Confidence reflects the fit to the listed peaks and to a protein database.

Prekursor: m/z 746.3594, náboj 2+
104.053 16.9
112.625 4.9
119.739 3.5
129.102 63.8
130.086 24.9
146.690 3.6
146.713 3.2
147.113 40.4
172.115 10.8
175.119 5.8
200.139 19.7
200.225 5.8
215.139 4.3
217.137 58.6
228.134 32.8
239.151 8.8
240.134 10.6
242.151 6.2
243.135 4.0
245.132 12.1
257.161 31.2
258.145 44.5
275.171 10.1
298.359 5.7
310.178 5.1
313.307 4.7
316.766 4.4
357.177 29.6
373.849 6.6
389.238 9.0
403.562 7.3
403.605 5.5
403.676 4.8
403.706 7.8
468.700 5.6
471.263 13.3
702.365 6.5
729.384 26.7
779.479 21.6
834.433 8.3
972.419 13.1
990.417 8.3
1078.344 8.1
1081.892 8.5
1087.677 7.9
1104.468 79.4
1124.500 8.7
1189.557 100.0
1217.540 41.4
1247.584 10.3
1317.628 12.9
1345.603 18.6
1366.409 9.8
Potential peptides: {"MLEDDRETNIQK": "90%"}
Mods: none | Theoretical neutral mass: 1490.7035 Da | Precursor mass error: +0.5 ppm | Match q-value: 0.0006 | Precursor neutral mass: 1490.704 Da
Peak assignments:
104.053 16.9 [immonium M]
112.625 4.9 [unknown]
119.739 3.5 [unknown]
129.102 63.8 [y1-H2O]
130.086 24.9 [y1-NH3]
146.690 3.6 [unknown]
146.713 3.2 [unknown]
147.113 40.4 [y1]
172.115 10.8 [unknown]
175.119 5.8 [unknown]
200.139 19.7 [int(NI-CO)]
200.225 5.8 [unknown]
215.139 4.3 [int(LE-CO)]
217.137 58.6 [a2]
228.134 32.8 [int(NI)]
239.151 8.8 [unknown]
240.134 10.6 [unknown]
242.151 6.2 [int(IQ)]
243.135 4.0 [int(LE)]
245.132 12.1 [b2]
257.161 31.2 [y2-H2O]
258.145 44.5 [y2-NH3]
275.171 10.1 [y2]
298.359 5.7 [unknown]
310.178 5.1 [unknown]
313.307 4.7 [unknown]
316.766 4.4 [unknown]
357.177 29.6 [unknown]
373.849 6.6 [unknown]
389.238 9.0 [unknown]
403.562 7.3 [unknown]
403.605 5.5 [unknown]
403.676 4.8 [unknown]
403.706 7.8 [unknown]
468.700 5.6 [unknown]
471.263 13.3 [unknown]
702.365 6.5 [unknown]
729.384 26.7 [unknown]
779.479 21.6 [unknown]
834.433 8.3 [unknown]
972.419 13.1 [unknown]
990.417 8.3 [b8]
1078.344 8.1 [unknown]
1081.892 8.5 [unknown]
1087.677 7.9 [unknown]
1104.468 79.4 [b9]
1124.500 8.7 [unknown]
1189.557 100.0 [a10]
1217.540 41.4 [b10]
1247.584 10.3 [y10]
1317.628 12.9 [unknown]
1345.603 18.6 [b11]
1366.409 9.8 [unknown]

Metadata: Sampled organism(s): Schistosoma mansoni. Digest: trypsin.